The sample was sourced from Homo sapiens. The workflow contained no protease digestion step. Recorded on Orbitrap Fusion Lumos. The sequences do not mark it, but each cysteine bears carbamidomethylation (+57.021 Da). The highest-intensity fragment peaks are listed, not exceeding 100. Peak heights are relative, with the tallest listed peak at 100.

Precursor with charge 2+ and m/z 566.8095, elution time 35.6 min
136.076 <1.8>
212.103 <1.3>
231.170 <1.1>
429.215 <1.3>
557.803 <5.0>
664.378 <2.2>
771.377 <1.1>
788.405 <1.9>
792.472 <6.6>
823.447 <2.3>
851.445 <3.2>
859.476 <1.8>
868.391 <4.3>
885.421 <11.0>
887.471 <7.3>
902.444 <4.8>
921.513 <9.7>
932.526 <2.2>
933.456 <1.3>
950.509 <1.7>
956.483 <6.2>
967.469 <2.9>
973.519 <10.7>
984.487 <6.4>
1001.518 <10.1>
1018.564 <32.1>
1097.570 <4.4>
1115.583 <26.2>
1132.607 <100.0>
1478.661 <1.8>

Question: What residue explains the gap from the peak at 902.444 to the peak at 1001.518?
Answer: Delta = 99.074; match: valine (V) (residue mass 99.068).

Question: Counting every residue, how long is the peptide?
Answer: The peptide has 9 residues.

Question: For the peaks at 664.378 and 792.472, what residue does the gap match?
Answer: That is a gap of 128.094, so it matches lysine (K) (residue mass 128.095).

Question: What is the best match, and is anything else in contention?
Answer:
- NPEKRYNVL, 0.99

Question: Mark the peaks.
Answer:
231.170 → y2 +VL
664.378 → y5 +RYN
792.472 → y6 +K
921.513 → y7 +E
1018.564 → y8 +P
212.103 → b2 +NP
788.405 → b6
902.444 → b7 +N
1001.518 → b8 +V
771.377 → b6-NH3
885.421 → b7-NH3
984.487 → b8-NH3
973.519 → a8
557.803 → precursor-H2O^2+
1132.607 → precursor
136.076 → imm Y

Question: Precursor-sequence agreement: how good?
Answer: The expected m/z is 566.8091, making the error +0.7 ppm.